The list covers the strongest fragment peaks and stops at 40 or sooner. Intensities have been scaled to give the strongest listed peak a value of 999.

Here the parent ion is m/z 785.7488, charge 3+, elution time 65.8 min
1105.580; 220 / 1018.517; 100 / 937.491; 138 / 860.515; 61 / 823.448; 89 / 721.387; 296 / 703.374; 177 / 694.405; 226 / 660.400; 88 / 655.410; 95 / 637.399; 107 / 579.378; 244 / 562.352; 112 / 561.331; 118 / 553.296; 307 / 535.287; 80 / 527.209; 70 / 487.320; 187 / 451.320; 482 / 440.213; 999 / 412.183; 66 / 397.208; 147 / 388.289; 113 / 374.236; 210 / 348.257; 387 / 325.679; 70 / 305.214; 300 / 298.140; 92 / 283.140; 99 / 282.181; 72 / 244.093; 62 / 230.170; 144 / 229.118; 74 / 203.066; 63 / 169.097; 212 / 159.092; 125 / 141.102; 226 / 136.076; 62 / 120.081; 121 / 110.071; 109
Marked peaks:
ion	m/z
y1+	451.320
y2+	579.378
y3+	694.405
y4+	823.448
y5+	937.491
y7+	1105.580
b1+	440.213
b2+	553.296
b4+	721.387
y2-NH3+	562.352
b2-H2O+	535.287
b4-H2O+	703.374
b7-H2O+	1018.517
int(PA-CO)	141.102
int(PA)	169.097
int(DS)	203.066
int(LD)	229.118
int(NE)	244.093
int(IPA)	282.181
int(PAN)	283.140
int(PALD)	397.208
int(PANE)	412.183
int(PANED)	527.209
whole tag	305.214
What it could be:
- [TMTpro]-C[Dioxidation]IPALDSLTPANEDQK[TMTpro] (90%)
Chemical formula: C88[13C]14H169N21[15N]4O35S | Monoisotopic mass: 2354.2285 Da | Mass error: -1.7 ppm | Cleavages seen: 9 of 15 | Taxon: Homo sapiens

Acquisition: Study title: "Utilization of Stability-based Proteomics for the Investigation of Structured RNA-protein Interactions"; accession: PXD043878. Sample source (organism): Homo sapiens. Experimental condition: strain: LNCaP; material: nuclear lysate. The digest was prepared with trypsin. Instrument: Orbitrap Exploris 480, HCD.